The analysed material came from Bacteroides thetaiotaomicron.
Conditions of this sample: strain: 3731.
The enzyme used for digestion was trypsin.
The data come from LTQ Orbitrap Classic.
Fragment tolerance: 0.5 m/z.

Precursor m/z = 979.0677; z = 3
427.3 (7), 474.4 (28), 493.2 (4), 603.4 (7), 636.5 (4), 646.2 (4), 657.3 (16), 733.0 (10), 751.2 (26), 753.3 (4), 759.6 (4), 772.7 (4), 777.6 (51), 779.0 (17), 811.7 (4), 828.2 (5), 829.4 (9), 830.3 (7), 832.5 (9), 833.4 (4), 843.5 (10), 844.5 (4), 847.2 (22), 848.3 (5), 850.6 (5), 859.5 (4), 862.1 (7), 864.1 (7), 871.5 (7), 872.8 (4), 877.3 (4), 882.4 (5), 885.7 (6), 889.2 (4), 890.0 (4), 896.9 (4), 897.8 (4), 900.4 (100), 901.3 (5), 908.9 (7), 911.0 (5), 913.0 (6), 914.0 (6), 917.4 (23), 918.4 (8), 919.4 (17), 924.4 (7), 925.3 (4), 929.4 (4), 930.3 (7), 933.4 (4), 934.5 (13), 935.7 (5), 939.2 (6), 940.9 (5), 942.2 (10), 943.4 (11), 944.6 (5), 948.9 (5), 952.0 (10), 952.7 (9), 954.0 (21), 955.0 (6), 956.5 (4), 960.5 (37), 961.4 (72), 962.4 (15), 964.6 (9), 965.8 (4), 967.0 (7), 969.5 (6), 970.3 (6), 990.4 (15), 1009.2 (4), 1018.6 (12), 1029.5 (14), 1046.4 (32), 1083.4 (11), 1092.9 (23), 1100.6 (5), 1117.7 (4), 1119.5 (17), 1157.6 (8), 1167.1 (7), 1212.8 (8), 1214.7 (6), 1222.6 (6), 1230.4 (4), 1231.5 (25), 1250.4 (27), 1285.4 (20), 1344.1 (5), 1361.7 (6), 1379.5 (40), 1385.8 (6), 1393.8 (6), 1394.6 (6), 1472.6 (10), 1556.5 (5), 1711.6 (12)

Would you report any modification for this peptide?
The answer is no.

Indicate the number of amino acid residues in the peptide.
It contains 26 residues.

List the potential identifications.
* SEFEEEPAAEMEPETEAEPEAEPTQE | 99%

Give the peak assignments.
  474.4 y4
  493.2 b4
  657.3 y6-NH3
  751.2 b6
  882.4 y8-H2O
  900.4 y8
  919.4 b8
  954.0 b17++
  990.4 b9
  1018.6 b18++
  1029.5 y9
  1083.4 y10-NH3
  1119.5 b10
  1167.1 b21++
  1231.5 b22++
  1250.4 b11
  1379.5 b12

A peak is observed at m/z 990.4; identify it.
m/z: 990.4 | Ion: b9 | Description: the first 9 residues (SEFEEEPAA), charge 1+

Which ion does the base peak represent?
Identity of m/z 900.4: y8 - the last 8 residues (PEAEPTQE), charge 1+.

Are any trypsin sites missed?
No.